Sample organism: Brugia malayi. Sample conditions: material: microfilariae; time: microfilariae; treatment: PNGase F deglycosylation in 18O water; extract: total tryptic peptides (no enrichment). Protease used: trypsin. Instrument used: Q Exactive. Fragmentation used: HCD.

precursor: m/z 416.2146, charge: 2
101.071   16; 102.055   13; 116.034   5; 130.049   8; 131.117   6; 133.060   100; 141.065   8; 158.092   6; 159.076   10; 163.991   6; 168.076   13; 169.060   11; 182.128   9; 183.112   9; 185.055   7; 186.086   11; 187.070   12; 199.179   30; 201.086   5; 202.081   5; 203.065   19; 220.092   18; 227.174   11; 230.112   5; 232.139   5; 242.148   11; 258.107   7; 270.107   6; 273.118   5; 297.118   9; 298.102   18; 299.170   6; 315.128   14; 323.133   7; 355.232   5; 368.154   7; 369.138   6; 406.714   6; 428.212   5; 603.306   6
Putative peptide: ILQGEASN
Estimated confidence: probable, 95%
Other candidates: n/a
Modifications: none
Monoisotopic mass: 830.4134 Da
Share of listed intensity explained: 74%
Ion assignments: 101.071 immonium Q, 102.055 immonium E, 116.034 y1-NH3+, 133.060 y1+, 141.065 internal AS-H2O, 158.092 internal QG-CO, 159.076 internal AS, 169.060 internal GE-H2O, 186.086 internal QG, 187.070 internal GE, 199.179 a2+, 201.086 internal EA, 202.081 y2-H2O+, 203.065 y2-NH3+, 220.092 y2+, 227.174 b2+, 242.148 internal LQ, 258.107 internal GEA, 273.118 y3-H2O+, 297.118 internal QGE-H2O, 299.170 internal LQG, 315.128 internal QGE, 355.232 b3+, 428.212 internal LQGE